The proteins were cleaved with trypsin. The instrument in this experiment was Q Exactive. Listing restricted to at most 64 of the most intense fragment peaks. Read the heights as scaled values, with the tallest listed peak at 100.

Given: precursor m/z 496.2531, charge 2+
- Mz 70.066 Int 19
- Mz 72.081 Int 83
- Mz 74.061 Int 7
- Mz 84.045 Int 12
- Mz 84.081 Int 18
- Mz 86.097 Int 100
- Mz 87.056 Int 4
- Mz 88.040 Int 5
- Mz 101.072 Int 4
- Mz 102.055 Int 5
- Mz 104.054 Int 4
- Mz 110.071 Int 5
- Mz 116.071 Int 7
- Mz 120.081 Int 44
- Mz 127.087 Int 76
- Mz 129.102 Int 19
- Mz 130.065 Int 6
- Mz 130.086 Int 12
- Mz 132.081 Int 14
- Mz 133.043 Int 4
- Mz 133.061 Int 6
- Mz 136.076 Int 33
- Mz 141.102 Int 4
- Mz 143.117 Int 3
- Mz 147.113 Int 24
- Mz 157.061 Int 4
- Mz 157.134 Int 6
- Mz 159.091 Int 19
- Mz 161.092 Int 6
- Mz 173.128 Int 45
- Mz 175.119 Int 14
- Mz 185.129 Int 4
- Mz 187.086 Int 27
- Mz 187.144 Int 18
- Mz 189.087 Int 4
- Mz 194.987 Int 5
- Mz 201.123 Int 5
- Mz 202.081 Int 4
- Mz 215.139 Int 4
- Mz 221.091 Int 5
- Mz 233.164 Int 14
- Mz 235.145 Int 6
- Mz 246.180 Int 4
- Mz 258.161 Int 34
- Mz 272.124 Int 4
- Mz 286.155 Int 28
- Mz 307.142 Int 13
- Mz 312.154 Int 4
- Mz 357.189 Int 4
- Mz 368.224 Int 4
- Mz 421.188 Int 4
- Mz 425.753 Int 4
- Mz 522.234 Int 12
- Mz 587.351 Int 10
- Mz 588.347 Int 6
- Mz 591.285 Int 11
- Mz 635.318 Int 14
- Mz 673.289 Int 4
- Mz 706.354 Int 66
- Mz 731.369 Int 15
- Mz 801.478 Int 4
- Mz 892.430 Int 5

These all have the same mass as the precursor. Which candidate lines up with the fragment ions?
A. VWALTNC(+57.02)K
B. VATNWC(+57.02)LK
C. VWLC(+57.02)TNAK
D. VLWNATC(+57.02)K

A, which is VWALTNC(+57.02)K.

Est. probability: 99%
Peak labels:
| m/z | ion |
|---|---|
| 147.113 | y1 |
| 307.142 | y2 |
| 421.188 | y3 |
| 522.234 | y4 |
| 635.318 | y5 |
| 706.354 | y6 |
| 892.430 | y7 |
| 286.155 | b2 |
| 357.189 | b3 |
| 129.102 | y1-H2O |
| 130.086 | y1-NH3 |
| 258.161 | a2 |
| 157.134 | AL-CO internal |
| 185.129 | AL internal |
| 187.144 | LT-CO internal |
| 215.139 | LT internal |
| 72.081 | Imm-V |
| 74.061 | Imm-T |
| 84.081 | Imm-K-NH3 |
| 86.097 | Imm-L/I |
| 87.056 | Imm-N |
| 133.043 | Imm-C(cam) |
| 159.091 | Imm-W |